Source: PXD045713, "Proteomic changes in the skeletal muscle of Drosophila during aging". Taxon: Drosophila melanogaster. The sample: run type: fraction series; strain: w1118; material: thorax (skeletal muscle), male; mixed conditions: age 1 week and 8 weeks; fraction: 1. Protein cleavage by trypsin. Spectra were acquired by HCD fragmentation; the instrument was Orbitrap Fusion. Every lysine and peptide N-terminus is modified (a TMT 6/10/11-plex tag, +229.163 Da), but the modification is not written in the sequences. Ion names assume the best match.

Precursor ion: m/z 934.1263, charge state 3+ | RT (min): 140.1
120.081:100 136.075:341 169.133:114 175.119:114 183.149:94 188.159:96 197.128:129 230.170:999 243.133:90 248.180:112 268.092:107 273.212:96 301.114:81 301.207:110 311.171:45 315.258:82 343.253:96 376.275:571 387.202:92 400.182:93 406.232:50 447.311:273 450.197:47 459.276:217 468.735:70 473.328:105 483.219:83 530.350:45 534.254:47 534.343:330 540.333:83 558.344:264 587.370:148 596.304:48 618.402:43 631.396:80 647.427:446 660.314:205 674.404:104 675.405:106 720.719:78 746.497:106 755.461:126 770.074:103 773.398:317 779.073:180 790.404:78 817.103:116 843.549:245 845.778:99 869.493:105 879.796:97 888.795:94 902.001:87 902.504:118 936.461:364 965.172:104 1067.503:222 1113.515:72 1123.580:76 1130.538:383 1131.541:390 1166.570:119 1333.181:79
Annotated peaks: 175.12 y1; 790.40 y6; 1130.54 y10; 660.31 b4; 773.40 b5; 936.46 b6; 1067.50 b7; 1166.57 b8; 1113.52 y10-NH3; 311.17 internal VPGG; 120.08 imm F; 136.08 imm Y; 230.17 tag ion; 1131.54 y10 isotope
Match: DNSNLYMVLEYVPGGEMFSHLR
Match probability: 90%
Calculated mass: 2799.3563 Da
Protein match: cAMP-dependent protein kinase catalytic subunit 1 (Pka-C1, P12370)
Species: Drosophila melanogaster
Order not shown by the fragments: D1-N4, L9-V12, P13-E16, M17-L21